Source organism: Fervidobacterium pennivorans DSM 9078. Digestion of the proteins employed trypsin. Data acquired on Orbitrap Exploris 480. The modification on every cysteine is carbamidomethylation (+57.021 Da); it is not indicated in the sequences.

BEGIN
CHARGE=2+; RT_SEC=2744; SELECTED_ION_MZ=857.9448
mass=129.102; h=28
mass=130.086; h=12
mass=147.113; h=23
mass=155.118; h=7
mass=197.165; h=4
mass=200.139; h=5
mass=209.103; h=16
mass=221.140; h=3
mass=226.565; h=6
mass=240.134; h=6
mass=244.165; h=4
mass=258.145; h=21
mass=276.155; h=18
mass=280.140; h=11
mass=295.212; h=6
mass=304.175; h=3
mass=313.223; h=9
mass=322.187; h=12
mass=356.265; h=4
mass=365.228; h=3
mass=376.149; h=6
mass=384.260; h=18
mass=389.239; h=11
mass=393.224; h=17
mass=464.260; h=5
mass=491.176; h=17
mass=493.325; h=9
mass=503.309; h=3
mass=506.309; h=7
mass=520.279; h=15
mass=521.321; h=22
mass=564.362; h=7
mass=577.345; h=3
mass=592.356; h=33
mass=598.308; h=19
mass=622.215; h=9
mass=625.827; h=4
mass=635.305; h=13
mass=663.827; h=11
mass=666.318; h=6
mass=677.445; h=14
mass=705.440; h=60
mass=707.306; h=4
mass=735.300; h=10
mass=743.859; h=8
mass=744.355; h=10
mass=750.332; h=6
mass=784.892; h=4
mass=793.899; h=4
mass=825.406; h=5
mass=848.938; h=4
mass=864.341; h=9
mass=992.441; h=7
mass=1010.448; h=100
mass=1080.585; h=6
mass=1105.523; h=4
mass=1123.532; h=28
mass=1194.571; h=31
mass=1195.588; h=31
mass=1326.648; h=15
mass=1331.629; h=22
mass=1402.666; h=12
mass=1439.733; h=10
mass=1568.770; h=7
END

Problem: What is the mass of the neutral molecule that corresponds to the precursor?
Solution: In daltons, 1713.875, from (m/z − 1.00728) × 2.

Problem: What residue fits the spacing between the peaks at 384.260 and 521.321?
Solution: Difference 137.061, in line with histidine (H) (residue mass 137.059).

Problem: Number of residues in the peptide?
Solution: It has 15 residues.

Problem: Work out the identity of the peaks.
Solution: 147.113 -> y1+, 276.155 -> y2+, 389.239 -> y3+, 520.279 -> y4+, 635.305 -> y5+, 750.332 -> y6+, 1010.448 -> y8+, 1123.532 -> y9+, 1194.571 -> y10+, 1331.629 -> y11+, 666.318 -> y11++, 1402.666 -> y12+, 793.899 -> y14++, 200.139 -> b2+, 313.223 -> b3+, 384.260 -> b4+, 521.321 -> b5+, 592.356 -> b6+, 705.440 -> b7+, 1080.585 -> b10+, 598.308 -> b11++, 1326.648 -> b12+, 663.827 -> b12++, 1439.733 -> b13+, 1568.770 -> b14+, 784.892 -> b14++, 129.102 -> y1-H2O+, 130.086 -> y1-NH3+, 258.145 -> y2-H2O+, 992.441 -> y8-H2O+, 1105.523 -> y9-H2O+, 295.212 -> b3-H2O+, 503.309 -> b5-H2O+, 356.265 -> a4+, 493.325 -> a5+, 564.362 -> a6+, 677.445 -> a7+, 848.938 -> parent-H2O++, 209.103 -> internal AH, 280.140 -> internal AHA, 322.187 -> internal IAH, 376.149 -> internal PYD, 393.224 -> internal AIAH, 491.176 -> internal PYDD, 622.215 -> internal PYDDM, 735.300 -> internal PYDDML

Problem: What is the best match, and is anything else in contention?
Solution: KAIAHAIPYDDMLEK
Probability: 99%

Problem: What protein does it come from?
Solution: ABC-type dipeptide transport system, periplasmic component (Ferpe_0409, H9UAK6), residues 304 to 318.